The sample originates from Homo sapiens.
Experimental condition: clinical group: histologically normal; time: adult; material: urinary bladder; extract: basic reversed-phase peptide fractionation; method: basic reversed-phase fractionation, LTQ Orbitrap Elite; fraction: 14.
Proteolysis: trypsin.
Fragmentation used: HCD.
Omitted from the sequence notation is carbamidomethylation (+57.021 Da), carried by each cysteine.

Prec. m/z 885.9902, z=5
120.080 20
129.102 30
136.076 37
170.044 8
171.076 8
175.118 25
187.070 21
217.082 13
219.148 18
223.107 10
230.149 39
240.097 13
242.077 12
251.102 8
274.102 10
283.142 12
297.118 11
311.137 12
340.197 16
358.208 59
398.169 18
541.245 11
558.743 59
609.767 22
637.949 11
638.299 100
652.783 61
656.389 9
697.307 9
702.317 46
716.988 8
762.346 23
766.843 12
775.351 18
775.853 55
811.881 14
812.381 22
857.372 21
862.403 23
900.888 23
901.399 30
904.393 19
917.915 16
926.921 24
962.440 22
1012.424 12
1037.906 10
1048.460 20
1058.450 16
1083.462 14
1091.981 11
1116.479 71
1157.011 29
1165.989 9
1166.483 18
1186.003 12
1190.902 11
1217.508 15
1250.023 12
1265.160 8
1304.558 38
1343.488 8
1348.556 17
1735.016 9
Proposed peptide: TKQPQEN[Deamidated]TTHVEEVTEAGDSEGEQSYFVSTPDEHPGGHDR [60%] or TKQPQ[Deamidated]ENTTHVEEVTEAGDSEGEQSYFVSTPDEHPGGHDR [35%]
The fragments leave the site open.
From protein: Synemin (SYNM, O15061)
Protein positions: 805-844
Protein's organism: Homo sapiens
Measured neutral mass: 4424.915 Da
Interpreted peaks (first sequence): y1 at 175.118, y5 at 541.245, y6 at 638.299, y7 at 775.351, y8 at 904.393, y10 at 1116.479, y10 2+ at 558.743, y11 at 1217.508, y12 at 1304.558, y12 2+ at 652.783, y13 2+ at 702.317, y14 2+ at 775.853, y15 2+ at 857.372, y16 2+ at 900.888, y21 2+ at 1165.989, b2 at 230.149, b3 at 358.208, b13 2+ at 762.346, b14 2+ at 811.881, b15 2+ at 862.403, b16 2+ at 926.921, b17 2+ at 962.440, b19 2+ at 1048.460, b20 2+ at 1091.981, y6-NH3 2+ at 311.137, y14-H2O 2+ at 766.843, y21-H2O 2+ at 1157.011, b3-H2O at 340.197, b16-H2O 2+ at 917.915, b20-NH3 2+ at 1083.462, b25-NH3 2+ at 1348.556, int EG at 187.070, int N[Deamidated]T at 217.082, int SY-CO at 223.107, int SY at 251.102, int SEG at 274.102, int SYF at 398.169, immonium F at 120.080, immonium Y at 136.076, b14 2+ isotope at 812.381, y21 2+ isotope at 1166.483